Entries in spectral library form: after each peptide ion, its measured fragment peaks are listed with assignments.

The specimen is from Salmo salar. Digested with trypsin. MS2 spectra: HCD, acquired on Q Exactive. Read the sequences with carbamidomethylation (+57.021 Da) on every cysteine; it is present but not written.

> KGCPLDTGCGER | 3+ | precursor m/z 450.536
101.071 106
102.055 37 E immonium
110.072 86
116.017 42
129.102 215
130.086 45
133.043 147 C(cam) immonium
136.076 194
147.113 81
157.134 42
158.092 65 y1-NH3
159.076 75
173.129 384
175.119 332 y1
181.134 40
183.149 96
186.124 55 b2
189.087 50
193.097 146
197.128 35
199.071 117
201.123 71
204.134 51
208.110 107
211.144 45
217.082 42
218.059 93
221.092 41
225.110 105
237.122 330
244.112 57
249.157 999
251.151 53
261.110 116 y4^2
262.139 47
264.652 179
265.117 53
270.145 36
287.171 53
304.161 39 y2
326.177 78
329.127 56 b3-NH3
342.183 139
344.156 35 y3-NH3
346.154 302 b3
352.197 73
361.183 457 y3
388.652 43 y7-H2O^2
414.866 36
443.208 256 b4
521.213 301 y4
531.296 189
538.267 58
556.293 129 b5
573.311 209
578.234 365 y5
595.307 64
671.317 166 b6
679.282 159 y6
684.341 67
701.370 143
776.302 91 y7-H2O
794.312 140 y7
811.372 36 b8-H2O
Probability correct: 0.99

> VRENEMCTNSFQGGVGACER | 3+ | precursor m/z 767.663
101.071 155 Q immonium
104.053 122 M immonium
120.073 52
120.081 692 b2-NH3^2
129.103 177
133.043 232 C(cam) immonium
136.076 240
147.113 64
165.102 78
175.119 277 y1
186.087 59 int(QG)
202.082 101 int(NS)
207.113 387 int(SF-CO)
216.098 79 int(TN)
228.134 103 int(VGA)
232.140 154
235.108 180 int(SF)
239.149 67 b2-NH3
262.085 66 int(CT)
276.134 85 int(FQ)
285.120 80
297.155 60
299.171 102
363.200 60
370.209 76
382.169 52
447.164 53 y3-NH3
458.207 163 y9-H2O^2
464.192 79 y3
476.282 128
504.277 101
535.227 136 y4
589.362 68
592.250 841 y5
594.246 72
600.307 53 a5
602.249 90 b10-H2O^2
602.741 92 b10-NH3^2
611.253 140 b10^2
628.306 251 b5
655.379 84
662.275 73
690.407 86
691.313 162 y6
694.904 56
703.908 107
748.338 260 y7
759.343 314 b6
791.465 135
805.361 999 y8
828.361 78
915.402 54 y9-H2O
916.393 189 y9-NH3
919.363 163 b7
933.419 414 y9
1002.411 55 b8-H2O
1020.435 129 b8
1021.418 55
1080.480 89 y10
1134.458 79 b9
1203.488 67 b10-H2O
1221.495 68 b10
1303.451 70
1309.748 75
Probability correct: 0.99

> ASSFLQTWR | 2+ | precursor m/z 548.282
102.055 32
103.055 26
110.071 48
113.071 72
116.071 30
120.081 999 F immonium
129.102 94
130.087 27
131.082 153 a2
132.081 35
133.086 158
136.076 54
141.066 164 b2-H2O
147.113 58
157.061 29
157.097 52
158.093 46 y1-NH3
159.076 226 b2
159.092 228 W immonium
162.092 26
166.087 137
170.060 27
173.092 42
175.087 154
175.119 397 y1
183.076 46
187.071 160
187.087 67
189.102 41
207.113 209 int(SF-CO)
210.088 85
214.118 37
228.098 182 b3-H2O
233.165 59
235.107 118 int(SF)
237.124 54
272.176 34
285.192 27
288.134 38 int(TW)
304.129 57
306.161 108
330.183 88
334.146 71
335.155 64
361.199 86 y2
365.180 36
375.166 31 b4-H2O
461.210 341
462.245 140 y3
521.221 37
566.274 68
572.298 61 y4-H2O
573.280 73 y4-NH3
574.294 290
590.305 400 y4
659.360 35
703.388 381 y5
760.379 137
762.370 33
841.453 38
850.457 165 y6
908.441 62
937.494 169 y7
938.484 51
Probability correct: 0.99

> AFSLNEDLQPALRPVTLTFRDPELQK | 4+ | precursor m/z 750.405
101.071 100 Q immonium
120.081 922 F immonium
129.102 152 y1-H2O
130.086 149 y1-NH3
131.118 49
136.076 47
147.113 200 y1
169.061 46
173.128 565 int(SL-CO)
183.113 55 int(SL-H2O)
185.165 46
186.088 45
191.118 999 a2
199.180 43
201.123 247 int(SL)
216.097 90 int(NE-CO)
219.113 481 b2
226.082 73 int(NE-H2O)
227.175 59
228.134 65 int(LN)
235.108 74 int(FS)
242.150 73 int(LQ)
244.093 207 int(NE)
245.076 46 int(ED)
257.160 55 y2-H2O
258.145 113 y2-NH3
275.173 67 y2
288.134 325 b3-H2O
306.145 332 b3
315.166 58 int(SLN)
359.120 177 int(NED)
373.225 61
388.256 93 y3
401.217 58 b4-H2O
472.202 78 int(LNED)
614.351 315 y5
661.044 155 y17^3
684.396 98
698.056 54
698.404 57
741.429 57 y19^3
779.766 115 y20^3
804.959 51
822.781 107 y21^3
826.109 43
853.974 45
855.118 98
860.799 219 y22^3
898.487 47 y23^3
918.009 96
918.522 75
927.011 107
927.830 56
975.521 56 b18-NH3^2
982.052 42 y17-H2O^2
982.553 137 y17-NH3^2
984.022 83
991.066 514 y17^2
1055.095 110 y18^2
1084.067 43
1097.077 47
1111.633 67 y19^2
1169.151 79 y20^2
1290.691 45 y22^2
Probability correct: 0.99

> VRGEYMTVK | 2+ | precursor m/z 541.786
104.053 222 M immonium
114.768 39
127.050 80
129.102 739 y1-H2O
130.086 681 y1-NH3
131.966 45
133.043 76
136.076 50 Y immonium
140.756 43
144.077 49
147.113 999 y1
148.297 37
155.045 48
155.118 70
162.234 39
172.071 136
173.128 52
184.036 37
202.842 40
228.170 41 y2-H2O
232.076 54
239.150 72 b2-NH3
246.181 258 y2
250.014 42
256.175 65 b2
264.459 36
289.159 62
304.485 39
315.076 47
330.677 131
396.195 62
410.193 75 b7-H2O^2
416.719 54
419.201 74 b7^2
430.263 97
442.239 93 b4
445.729 57
532.777 79 prec-H2O^2
533.771 69
605.303 230 b5
646.814 61
675.857 45
688.331 60
704.323 43
708.345 94 a6
714.814 45
736.345 387 b6
793.367 218
809.395 210 y7-H2O
819.383 427 b7-H2O
833.426 49
837.394 461 b7
864.437 97
908.463 365 a8
936.455 163 b8
947.450 65
955.451 59
Probability correct: 0.99